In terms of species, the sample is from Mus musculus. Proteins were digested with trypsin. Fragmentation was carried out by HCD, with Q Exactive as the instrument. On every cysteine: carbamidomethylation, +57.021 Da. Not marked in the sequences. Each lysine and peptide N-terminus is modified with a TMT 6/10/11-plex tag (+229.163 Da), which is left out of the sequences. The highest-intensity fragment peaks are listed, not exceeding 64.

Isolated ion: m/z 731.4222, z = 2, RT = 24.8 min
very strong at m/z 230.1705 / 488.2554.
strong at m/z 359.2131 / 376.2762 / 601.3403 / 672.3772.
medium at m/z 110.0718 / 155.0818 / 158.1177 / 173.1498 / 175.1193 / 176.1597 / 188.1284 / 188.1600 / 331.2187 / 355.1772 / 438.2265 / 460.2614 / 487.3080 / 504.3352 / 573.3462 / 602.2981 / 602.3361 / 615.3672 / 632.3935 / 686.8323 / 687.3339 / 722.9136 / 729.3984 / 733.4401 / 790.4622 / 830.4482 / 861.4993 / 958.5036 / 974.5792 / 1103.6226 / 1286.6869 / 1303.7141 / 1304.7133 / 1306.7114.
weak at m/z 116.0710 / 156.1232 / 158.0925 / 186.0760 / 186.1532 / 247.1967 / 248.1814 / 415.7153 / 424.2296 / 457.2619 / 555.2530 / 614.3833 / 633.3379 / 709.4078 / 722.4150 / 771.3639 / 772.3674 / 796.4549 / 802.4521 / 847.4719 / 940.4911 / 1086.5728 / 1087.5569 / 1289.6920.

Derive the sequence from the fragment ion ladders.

The precursor at m/z 731.4222 with charge 2+ has a neutral mass of 1460.830 Da.

Take water plus a proton (19.018) as the start and read the y series from the C-terminus:
y1 376.2762: +357.2584 = K(+229.16)
y2 504.3352: +128.0590 = Q
y3 632.3935: +128.0583 = Q
y4 733.4401: +101.0466 = T
y5 790.4622: +57.0221 = G
y6 861.4993: +71.0371 = A
y7 974.5792: +113.0799 = L/I
y8 1103.6226: +129.0434 = E
Spacing between the final y ion and MH+: 358.21 = E with the terminal +229.16

b series, N-terminal residue first, counted from a proton (1.007):
b1 359.2131: +358.2058 = E with the terminal +229.16
b2 488.2554: +129.0423 = E
b3 601.3403: +113.0849 = L/I
b4 672.3772: +71.0369 = A
b5 729.3984: +57.0212 = G
b6 830.4482: +101.0498 = T
b7 958.5036: +128.0554 = Q
b8 1086.5728: +128.0692 = Q
Mass difference, last b ion to MH+ minus H2O: 357.25 = K(+229.16)

Match = EELAGTQQK, mass (calc.) = 1460.824 Da. The steps do not tell L from I, so the letters chosen there are not shown by the ladders.

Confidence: very strong
Annotated peaks:
  230.1705 tag ion
  331.2187 a1
  359.2131 b1
  376.2762 y1
  460.2614 a2
  487.3080 y2-NH3
  488.2554 b2
  504.3352 y2
  573.3462 a3
  601.3403 b3
  614.3833 y3-H2O
  615.3672 y3-NH3
  632.3935 y3
  672.3772 b4
  722.4150 precursor-H2O++
  722.9136 precursor-NH3++
  729.3984 b5
  733.4401 y4
  790.4622 y5
  802.4521 a6
  830.4482 b6
  861.4993 y6
  940.4911 b7-H2O
  958.5036 b7
  974.5792 y7
  1086.5728 b8
  1103.6226 y8